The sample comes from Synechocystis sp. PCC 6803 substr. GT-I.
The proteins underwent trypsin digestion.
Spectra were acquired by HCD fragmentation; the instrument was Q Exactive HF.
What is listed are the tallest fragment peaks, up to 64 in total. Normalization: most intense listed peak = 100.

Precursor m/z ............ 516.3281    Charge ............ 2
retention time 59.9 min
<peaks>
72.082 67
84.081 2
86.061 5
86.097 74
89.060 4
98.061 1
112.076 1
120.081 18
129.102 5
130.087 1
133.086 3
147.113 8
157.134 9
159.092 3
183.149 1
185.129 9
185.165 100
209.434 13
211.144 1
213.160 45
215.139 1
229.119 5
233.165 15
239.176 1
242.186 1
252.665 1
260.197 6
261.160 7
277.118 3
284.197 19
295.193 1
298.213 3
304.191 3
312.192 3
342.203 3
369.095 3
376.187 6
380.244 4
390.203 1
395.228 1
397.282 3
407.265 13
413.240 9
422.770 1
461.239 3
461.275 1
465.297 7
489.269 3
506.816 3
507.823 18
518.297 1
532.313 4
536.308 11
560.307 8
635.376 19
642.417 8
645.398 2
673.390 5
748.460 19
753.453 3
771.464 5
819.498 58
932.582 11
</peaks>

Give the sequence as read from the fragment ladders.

Precursor m/z 516.3281 at 2+ works out to 1030.642 Da neutral mass.

y series | from C-terminus | start H2O + H+ (19.018):
y1 147.113: +128.095 = K
y2 260.197: +113.084 = L/I
y3 407.265: +147.068 = F
y4 536.308: +129.043 = E
y5 635.376: +99.068 = V
y6 748.460: +113.084 = L/I
y7 819.498: +71.038 = A
y8 932.582: +113.084 = L/I
Last y -> MH+ (whole peptide): 99.07 = V

The b ions, taken from the N-terminus, build up from a proton (1.007):
b2 213.160: +212.153 = a gap that may be L/I + V (this step gives no order)
b3 284.197: +71.037 = A
b4 397.282: +113.085 = L/I

Matched to VLALVEFLK, 1030.643 Da calc. Caveat: nothing in these steps tells L from I.

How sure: 0.99
What each peak is:
y1: 147.113
y2: 260.197
y3: 407.265
y4: 536.308
y5: 635.376
y6: 748.460
y7: 819.498
y8: 932.582
b2: 213.160
b3: 284.197
b4: 397.282
y1-H2O: 129.102
y1-NH3: 130.087
y2-H2O: 242.186
y4-H2O: 518.297
a2: 185.165
internal-LA-CO: 157.134
internal-LA: 185.129
internal-VE: 229.119
internal-FL-CO: 233.165
internal-FL: 261.160
internal-EF: 277.118
internal-LAL: 298.213
internal-LVE: 342.203
internal-VEF: 376.187
internal-EFL: 390.203
internal-ALVE: 413.240
internal-LVEF: 489.269
V immonium: 72.082
K-NH3 immonium: 84.081
L/I immonium: 86.097
F immonium: 120.081